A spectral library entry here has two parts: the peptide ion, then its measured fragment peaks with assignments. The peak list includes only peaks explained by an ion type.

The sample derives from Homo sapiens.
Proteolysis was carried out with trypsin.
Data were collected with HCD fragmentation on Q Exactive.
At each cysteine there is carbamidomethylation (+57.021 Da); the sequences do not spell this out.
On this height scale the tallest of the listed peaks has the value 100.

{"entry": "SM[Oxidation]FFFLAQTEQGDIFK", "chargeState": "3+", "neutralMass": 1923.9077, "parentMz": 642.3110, "x": [147.113, 171.077, 235.075, 286.139, 294.182, 301.115, 318.145, 364.131, 382.142, 407.266, 408.229, 511.202, 529.214, 579.319, 658.276, 676.279, 690.345, 707.370, 725.366, 771.350, 836.412, 937.469, 1048.504, 1136.570], "intensity": [50, 15, 100, 12, 89, 43, 13, 25, 69, 31, 11, 16, 15, 62, 13, 29, 48, 36, 11, 12, 36, 57, 17, 11], "assignment": ["y1", "b2-CH4SO", "b2", "int(GDI)", "y2", "int(QGD)", "b3-CH4SO", "b3-H2O", "b3", "y3", "int(FFL)", "b4-H2O", "b4", "y5", "b5-H2O", "b5", "y6-NH3", "y6", "b6-CH4SO", "b6-H2O", "y7", "y8", "y9-NH3", "y10"]}
P(correct): 99%

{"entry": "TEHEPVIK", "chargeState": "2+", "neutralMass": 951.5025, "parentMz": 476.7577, "x": [70.066, 72.081, 74.061, 84.045, 84.081, 86.097, 102.055, 110.072, 129.102, 130.086, 147.113, 197.128, 203.102, 249.097, 260.196, 267.108, 361.711, 368.157, 456.317, 497.199, 693.319], "intensity": [54, 15, 34, 14, 96, 100, 10, 45, 76, 92, 92, 8, 50, 13, 26, 50, 52, 8, 37, 26, 11], "assignment": ["imm(P)", "imm(V)", "a1", "imm(E-H2O)", "imm(K-NH3)", "imm(L/I)", "imm(E)", "imm(H)", "y1-H2O", "y1-NH3", "y1", "int(PV)", "a2", "int(EH-H2O)", "y2", "int(EH)", "y6 2+", "b3", "y4", "b4", "b6"]}
P(correct): 95%

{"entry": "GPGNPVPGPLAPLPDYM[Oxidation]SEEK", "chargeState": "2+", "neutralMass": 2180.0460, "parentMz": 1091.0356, "x": [155.082, 169.134, 183.150, 197.130, 211.146, 212.104, 213.088, 252.136, 254.152, 258.146, 269.126, 276.157, 282.184, 309.121, 311.173, 326.148, 365.221, 376.154, 406.175, 423.202, 436.257, 492.232, 494.274, 505.244, 522.272, 738.334, 802.335, 830.410, 950.414, 1014.415, 1160.553, 1224.558, 1231.590, 1295.590, 1441.724, 1562.748, 1595.802, 1659.807], "intensity": [31, 27, 10, 8, 13, 12, 13, 13, 5, 9, 47, 4, 10, 22, 8, 88, 20, 8, 38, 15, 56, 16, 22, 100, 60, 20, 15, 11, 52, 52, 62, 52, 13, 17, 13, 5, 80, 63], "assignment": ["b2", "int(PV-CO)", "int(PL-CO)", "int(PV)", "int(PL)", "b3", "int(PD)", "int(PGP)", "int(VPG)", "y2-H2O", "int(PGN)", "y2", "int(PLA)", "b4-NH3", "int(NPV)", "b4", "int(PGPL)", "int(PDY)", "b5-NH3", "b5", "int(PGPLA)", "y4", "a6", "b6-NH3", "b6", "y6-CH4SO", "y6", "y15 2+", "y8-CH4SO", "y8", "y10-CH4SO", "y10", "y11-CH4SO", "y11", "y13-CH4SO", "y14", "y15-CH4SO", "y15"]}
P(correct): 99%